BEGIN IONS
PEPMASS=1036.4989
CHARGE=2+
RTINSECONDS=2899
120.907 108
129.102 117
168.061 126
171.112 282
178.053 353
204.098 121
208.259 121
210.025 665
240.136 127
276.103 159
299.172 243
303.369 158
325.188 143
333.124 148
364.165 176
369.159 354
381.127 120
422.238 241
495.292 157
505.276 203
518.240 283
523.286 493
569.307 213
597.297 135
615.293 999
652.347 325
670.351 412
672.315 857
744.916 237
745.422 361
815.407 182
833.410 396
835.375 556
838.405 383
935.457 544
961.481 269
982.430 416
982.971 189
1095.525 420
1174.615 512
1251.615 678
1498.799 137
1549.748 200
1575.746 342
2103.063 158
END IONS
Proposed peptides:
#1 FGM(ox)QPSRGVLFYGPPGC(cam)GK via the M+1 peak [fairly high, 90%]
Explained intensity: 34%
Cleavages seen: 8 of 18
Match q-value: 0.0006
Measured neutral mass: 2070.983 Da (M+1 peak)
Residues the ladder does not order: F1-R7, G8-V9, P15-G16, C17-K19
Annotation: y3 = 364.165, y5 = 518.240, y6 = 615.293, y7 = 672.315, y8 = 835.375, y9 = 982.430, y10 = 1095.525, y12 = 1251.615, y1-H2O = 129.102, internal GM(ox)Q = 333.124

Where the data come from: The sample was digested using trypsin. Fragmentation was carried out by HCD, with Q Exactive as the instrument.